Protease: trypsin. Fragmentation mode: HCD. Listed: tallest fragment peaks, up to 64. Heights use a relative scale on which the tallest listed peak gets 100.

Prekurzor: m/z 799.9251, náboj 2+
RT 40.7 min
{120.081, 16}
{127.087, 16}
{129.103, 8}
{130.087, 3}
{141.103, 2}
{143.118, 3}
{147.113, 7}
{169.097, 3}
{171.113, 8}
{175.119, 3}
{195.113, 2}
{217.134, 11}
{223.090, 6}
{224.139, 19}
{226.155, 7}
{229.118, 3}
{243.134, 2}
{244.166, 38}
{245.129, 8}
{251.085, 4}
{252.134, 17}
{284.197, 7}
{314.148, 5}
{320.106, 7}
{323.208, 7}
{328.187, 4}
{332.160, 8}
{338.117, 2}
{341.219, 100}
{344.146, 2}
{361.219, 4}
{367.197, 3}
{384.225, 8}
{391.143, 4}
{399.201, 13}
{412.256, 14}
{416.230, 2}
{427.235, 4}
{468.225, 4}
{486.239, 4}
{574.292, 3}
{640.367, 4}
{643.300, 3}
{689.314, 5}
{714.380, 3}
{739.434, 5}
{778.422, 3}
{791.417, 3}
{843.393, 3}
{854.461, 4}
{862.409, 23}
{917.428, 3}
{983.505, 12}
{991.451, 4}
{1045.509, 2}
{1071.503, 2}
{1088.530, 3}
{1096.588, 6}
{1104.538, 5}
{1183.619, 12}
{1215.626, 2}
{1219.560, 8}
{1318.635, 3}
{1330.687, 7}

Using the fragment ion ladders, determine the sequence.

Precursor (2+) at m/z 799.9251: neutral mass 1597.836 Da.

y ladder, read from the C-terminal end, beginning with water plus a proton (19.018):
y1 147.113: +128.095 = K
y2 244.166: +97.053 = P
y3 341.219: +97.053 = P
y4 412.256: +71.037 = A
y6 640.367: +228.111 = a gap that fits D + L/I, or E + V, or M + P (order open)
y7 739.434: +99.067 = V
y8 854.461: +115.027 = D
y9 983.505: +129.044 = E
y10 1096.588: +113.083 = L/I
y11 1183.619: +87.031 = S
y12 1330.687: +147.068 = F
Final y -> MH+: 268.16 = a gap, left open

b series (read from the N-terminus; start 1.007, a proton):
b? 416.230: +415.223 = a gap, left open
b? 1088.530: +672.300 = a gap, left open

Between the cleavages of b 1088.530 and y 640.367, by the precursor mass: 129.05 = E
Between the cleavages of b 1088.530 and y 412.256, by the precursor mass: 99.06 = V

Together the steps give {268.16}FSLEDVEVAPPK, with each open stretch written as its mass. Mass does not tell L from I, so L stands for either.

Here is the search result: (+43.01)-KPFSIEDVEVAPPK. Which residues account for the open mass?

268.16 Da is (+43.01)-KP, whose residues add up to 268.154.
The whole peptide comes to 1597.835 Da, against 1597.836 measured.

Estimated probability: 99%
Labelled peaks: immonium F (120.08), y1-H2O (129.10), y1-NH3 (130.09), internal AP-CO (141.10), internal VA-CO (143.12), y1 (147.11), internal AP (169.10), internal VA (171.11), internal PP (195.11), internal PF-CO (217.13), y2-H2O (226.16), internal VE (229.12), internal IE (243.13), y2 (244.17), internal PF (245.13), b2-NH3 (252.13), internal PFS-H2O (314.15), y3-H2O (323.21), internal VEV (328.19), internal PFS (332.16), y3 (341.22), internal EDV (344.15), y7-H2O++ (361.22), b3-NH3 (399.20), y4 (412.26), b3 (416.23), b4-NH3 (486.24), internal PFSIE (574.29), y6 (640.37), internal PFSIED (689.31), y13++ (714.38), y7 (739.43), prec-NH3++ (791.42), b7-NH3 (843.39), y8 (854.46), y9 (983.51), b9-NH3 (1071.50), b9 (1088.53), y10 (1096.59), y11 (1183.62), y12 (1330.69)